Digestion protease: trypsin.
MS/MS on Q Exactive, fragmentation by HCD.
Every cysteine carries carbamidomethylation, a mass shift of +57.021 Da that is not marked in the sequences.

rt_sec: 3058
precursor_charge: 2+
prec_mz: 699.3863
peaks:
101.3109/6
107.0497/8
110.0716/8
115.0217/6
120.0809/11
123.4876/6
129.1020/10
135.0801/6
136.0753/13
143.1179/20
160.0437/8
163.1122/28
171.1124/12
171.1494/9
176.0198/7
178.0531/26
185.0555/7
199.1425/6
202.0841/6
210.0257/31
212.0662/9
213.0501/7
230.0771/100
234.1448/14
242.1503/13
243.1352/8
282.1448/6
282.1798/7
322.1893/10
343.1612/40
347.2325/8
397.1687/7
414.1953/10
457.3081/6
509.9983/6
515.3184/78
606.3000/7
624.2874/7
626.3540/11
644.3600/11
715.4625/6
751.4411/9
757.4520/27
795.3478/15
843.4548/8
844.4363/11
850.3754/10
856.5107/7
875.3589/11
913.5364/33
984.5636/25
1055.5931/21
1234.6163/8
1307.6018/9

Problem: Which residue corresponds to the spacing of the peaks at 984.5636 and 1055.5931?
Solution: Gap: 71.0295 | Match: alanine (A) | Residue mass: 71.0371

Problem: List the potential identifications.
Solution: DNLAAGVLEPAISK
Estimated probability: 0.99

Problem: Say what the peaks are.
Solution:
b2: 230.0771
y5: 515.3184
b3: 343.1612
y9: 913.5364
y7: 757.4520
y10: 984.5636
y11: 1055.5931
y2: 234.1448
y6-H2O: 626.3540
y6: 644.3600
y1-H2O: 129.1020
b4: 414.1953
b2-H2O: 212.0662
b13-NH3: 1234.6163
y3: 347.2325
int. LE: 243.1352
b2-NH3: 213.0501
b4-NH3: 397.1687
int. PAI: 282.1798
y8: 856.5107
a2: 202.0841